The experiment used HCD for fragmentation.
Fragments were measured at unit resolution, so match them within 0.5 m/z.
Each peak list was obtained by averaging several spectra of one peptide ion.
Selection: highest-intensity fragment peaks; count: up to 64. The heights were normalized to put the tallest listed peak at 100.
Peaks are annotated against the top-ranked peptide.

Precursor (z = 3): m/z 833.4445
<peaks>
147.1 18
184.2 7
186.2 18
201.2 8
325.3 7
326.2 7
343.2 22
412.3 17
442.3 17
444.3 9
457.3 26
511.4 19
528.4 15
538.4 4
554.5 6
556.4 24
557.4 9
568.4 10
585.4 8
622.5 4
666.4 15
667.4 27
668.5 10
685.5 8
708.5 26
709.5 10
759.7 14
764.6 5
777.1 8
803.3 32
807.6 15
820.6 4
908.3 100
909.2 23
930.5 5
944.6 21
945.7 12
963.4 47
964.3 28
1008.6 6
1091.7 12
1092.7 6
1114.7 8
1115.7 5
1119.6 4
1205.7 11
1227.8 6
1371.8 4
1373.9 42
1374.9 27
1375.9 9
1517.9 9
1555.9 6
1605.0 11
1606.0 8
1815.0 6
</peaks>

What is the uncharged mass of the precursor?
By the relation M = (m/z − 1.00728) × 3, M is 2497.312 Da.

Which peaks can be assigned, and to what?
| m/z | ion |
|---|---|
| 908.3 | y17++ |
| 1373.9 | y12+ |
| 803.3 | y15++ |
| 1374.9 | y12+ 13C |
| 667.4 | b6-NH3+ |
| 708.5 | y6+ |
| 457.3 | b4+ |
| 556.4 | b5+ |
| 343.2 | b3+ |
| 944.6 | y8+ |
| 147.1 | y1+ |
| 807.6 | y7+ |
| 666.4 | b6-H2O+ |
| 528.4 | a5+ or y5-NH3+ |
| 759.7 | y14++ |
| 1091.7 | y9+ |
| 945.7 | y8+ 13C |
| 1605.0 | y15+ |
| 1205.7 | y10+ |
| 709.5 | y6+ 13C |
| 668.5 | b6-NH3+ 13C |
| 557.4 | b5+ 13C |
| 1517.9 | y14+ |
| 444.3 | y4+ |
| 1606.0 | y15+ 13C |
| 326.2 | b3-NH3+ |
| 325.3 | b3-H2O+ |
| 1092.7 | y9+ 13C |
| 554.5 | b11-H2O++ |
| 1815.0 | y17+ |
| 764.6 | b7-NH3+ |
| 538.4 | b5-H2O+ |

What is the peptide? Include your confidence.
WGVNVQPLSGSPANFHVYTALLK - near certain, 99%

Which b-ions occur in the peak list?
b3, b4 and b5.

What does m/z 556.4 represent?
m/z 556.4 is due to b5+, that is, the first 5 residues (WGVNV), charge 1+.

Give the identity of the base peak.
You are looking at y17++ at m/z 908.3, which corresponds to the last 17 residues (PLSGSPANFHVYTALLK), charge 2+.